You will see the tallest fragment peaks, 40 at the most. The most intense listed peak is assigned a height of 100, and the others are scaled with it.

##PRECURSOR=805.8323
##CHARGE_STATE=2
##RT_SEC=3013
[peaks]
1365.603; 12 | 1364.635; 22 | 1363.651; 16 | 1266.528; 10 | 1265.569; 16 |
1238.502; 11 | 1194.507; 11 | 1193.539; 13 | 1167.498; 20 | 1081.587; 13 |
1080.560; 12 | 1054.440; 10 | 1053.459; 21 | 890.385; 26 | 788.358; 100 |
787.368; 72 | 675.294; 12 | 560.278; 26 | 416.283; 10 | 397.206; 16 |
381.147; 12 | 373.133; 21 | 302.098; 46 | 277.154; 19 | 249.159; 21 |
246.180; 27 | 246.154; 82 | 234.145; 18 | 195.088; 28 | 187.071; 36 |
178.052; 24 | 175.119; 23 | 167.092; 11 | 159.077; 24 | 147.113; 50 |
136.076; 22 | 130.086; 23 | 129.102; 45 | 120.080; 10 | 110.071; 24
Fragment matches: 147.11: y1, 234.15: y2, 397.21: y3, 560.28: y4, 675.29: y5, 890.39: y7, 1053.46: y8, 1167.50: y9, 187.07: b2, 302.10: b3, 373.13: b4, 129.10: y1-H2O, 130.09: y1-NH3, 159.08: a2, 136.08: Y immonium
ID: DADAANYSQDYYSK, probability 99%
Formula: C69H95N17O28
Share of listed intensity explained: 40%
Measured neutral mass: 1609.650 Da

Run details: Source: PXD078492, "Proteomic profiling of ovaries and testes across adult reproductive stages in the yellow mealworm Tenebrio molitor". Material from Tenebrio molitor was analysed. Sample details: material: ovary; time: 1 days post-eclosion. Enzymatic digestion was performed using trypsin. Acquisition: HCD on Q Exactive HF.